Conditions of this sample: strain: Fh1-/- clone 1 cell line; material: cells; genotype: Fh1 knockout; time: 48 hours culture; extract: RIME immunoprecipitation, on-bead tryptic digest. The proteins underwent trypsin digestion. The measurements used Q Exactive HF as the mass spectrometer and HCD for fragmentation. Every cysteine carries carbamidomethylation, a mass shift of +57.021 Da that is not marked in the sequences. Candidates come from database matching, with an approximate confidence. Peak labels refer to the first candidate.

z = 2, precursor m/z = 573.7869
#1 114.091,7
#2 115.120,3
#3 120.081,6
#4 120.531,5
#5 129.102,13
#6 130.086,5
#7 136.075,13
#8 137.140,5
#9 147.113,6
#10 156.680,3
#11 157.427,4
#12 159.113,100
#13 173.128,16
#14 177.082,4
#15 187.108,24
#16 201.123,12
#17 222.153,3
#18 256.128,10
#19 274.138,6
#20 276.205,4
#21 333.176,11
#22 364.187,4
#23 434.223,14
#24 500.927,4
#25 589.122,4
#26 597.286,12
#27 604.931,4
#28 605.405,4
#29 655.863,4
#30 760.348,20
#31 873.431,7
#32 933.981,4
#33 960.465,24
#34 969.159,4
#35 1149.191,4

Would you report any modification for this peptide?
None to report.

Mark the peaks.
147.113: y1 +K, 333.176: y3 +GE, 434.223: y4 +T, 597.286: y5 +Y, 760.348: y6 +Y, 873.431: y7 +L, 960.465: y8 +S, 187.108: b2 +SV, 274.138: b3 +S, 129.102: y1-H2O, 130.086: y1-NH3, 256.128: b3-H2O, 159.113: a2, 173.128: int(SL-CO), 201.123: int(SL), 364.187: int(SLY), 136.075: immonium Y

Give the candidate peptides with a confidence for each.
SVSLYYTGEK
How sure: confident
Alternative assignments: -